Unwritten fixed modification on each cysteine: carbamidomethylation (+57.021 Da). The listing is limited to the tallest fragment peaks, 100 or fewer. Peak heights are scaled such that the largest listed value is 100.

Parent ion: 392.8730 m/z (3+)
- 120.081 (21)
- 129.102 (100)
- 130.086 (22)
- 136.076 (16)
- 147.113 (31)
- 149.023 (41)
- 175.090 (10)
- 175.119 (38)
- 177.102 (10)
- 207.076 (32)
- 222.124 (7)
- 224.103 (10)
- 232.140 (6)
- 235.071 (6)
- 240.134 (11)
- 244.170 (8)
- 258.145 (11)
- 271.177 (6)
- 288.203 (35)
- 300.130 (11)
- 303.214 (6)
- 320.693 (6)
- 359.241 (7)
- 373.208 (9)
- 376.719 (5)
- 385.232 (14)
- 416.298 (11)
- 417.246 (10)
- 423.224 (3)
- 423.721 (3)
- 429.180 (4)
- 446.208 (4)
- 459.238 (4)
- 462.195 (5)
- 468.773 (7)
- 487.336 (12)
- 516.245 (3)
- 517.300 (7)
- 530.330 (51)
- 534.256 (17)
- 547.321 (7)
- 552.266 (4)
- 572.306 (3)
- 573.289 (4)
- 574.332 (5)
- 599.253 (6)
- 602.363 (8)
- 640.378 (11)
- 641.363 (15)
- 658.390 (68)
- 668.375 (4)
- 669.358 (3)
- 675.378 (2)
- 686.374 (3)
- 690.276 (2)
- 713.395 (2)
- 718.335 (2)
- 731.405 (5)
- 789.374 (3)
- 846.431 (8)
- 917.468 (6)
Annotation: 147.113 = y1, 303.214 = y2, 416.298 = y3, 487.336 = y4, 244.170 = y4++, 602.363 = y5, 731.405 = y6, 846.431 = y7, 423.721 = y7++, 917.468 = y8, 459.238 = y8++, 446.208 = b4, 690.276 = b6, 129.102 = y1-H2O, 130.086 = y1-NH3, 713.395 = y6-H2O, 516.245 = y9-NH3++, 429.180 = b4-NH3
Proposed peptide: KMADEDALRK
Probability: 99%
Chemical formula: C48H85N15O17S; Precursor mass error: +0.3 ppm; Share of listed intensity explained: 30%; Backbone bonds with an ion: 8 of 9; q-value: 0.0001; Neutral mass: 1175.597 Da; Order not shown by the fragments: K1-M2

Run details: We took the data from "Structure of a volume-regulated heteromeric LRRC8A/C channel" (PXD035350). Organisms in this study: Homo sapiens and Mus musculus. Proteolysis: trypsin. Tandem mass spectra were obtained on Orbitrap Exploris 480.